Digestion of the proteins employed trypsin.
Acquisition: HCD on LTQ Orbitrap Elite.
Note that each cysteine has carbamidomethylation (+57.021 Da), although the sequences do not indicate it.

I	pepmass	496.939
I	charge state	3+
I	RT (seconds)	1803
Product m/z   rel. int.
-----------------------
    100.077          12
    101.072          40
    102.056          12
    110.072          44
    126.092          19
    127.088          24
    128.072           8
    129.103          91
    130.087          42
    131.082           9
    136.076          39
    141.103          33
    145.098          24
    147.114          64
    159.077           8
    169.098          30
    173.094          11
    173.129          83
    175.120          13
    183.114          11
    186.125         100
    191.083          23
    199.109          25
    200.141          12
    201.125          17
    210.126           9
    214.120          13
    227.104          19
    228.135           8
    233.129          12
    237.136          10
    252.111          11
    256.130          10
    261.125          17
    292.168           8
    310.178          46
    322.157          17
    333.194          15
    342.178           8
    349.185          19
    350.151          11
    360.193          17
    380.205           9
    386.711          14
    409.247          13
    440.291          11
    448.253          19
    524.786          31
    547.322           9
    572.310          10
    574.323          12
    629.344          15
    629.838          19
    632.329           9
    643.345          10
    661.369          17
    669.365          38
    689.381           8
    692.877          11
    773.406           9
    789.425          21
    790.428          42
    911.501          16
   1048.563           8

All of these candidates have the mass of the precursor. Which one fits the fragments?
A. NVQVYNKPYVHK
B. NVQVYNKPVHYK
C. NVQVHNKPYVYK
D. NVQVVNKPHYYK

The answer is NVQVHNKPYVYK, option C. Match counts for b and y ions: 7 for A, 8 for B, 11 for C and 7 for D.

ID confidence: confident
Fragment matches: 186.125 [a2], 129.103 [y1-H2O], 147.114 [y1], 310.178 [y2], 110.072 [Imm-H], 130.087 [y1-NH3], 101.072 [Imm-Q], 136.076 [Imm-Y], 669.365 [y5], 524.786 [y8²⁺], 629.838 [y10-NH3²⁺], 360.193 [int PYV], 911.501 [y7], 214.120 [b2], 409.247 [y3], 574.323 [y9²⁺], 572.310 [y4], 380.205 [int HNK], 342.178 [b3], 292.168 [y2-H2O], 1048.563 [y8]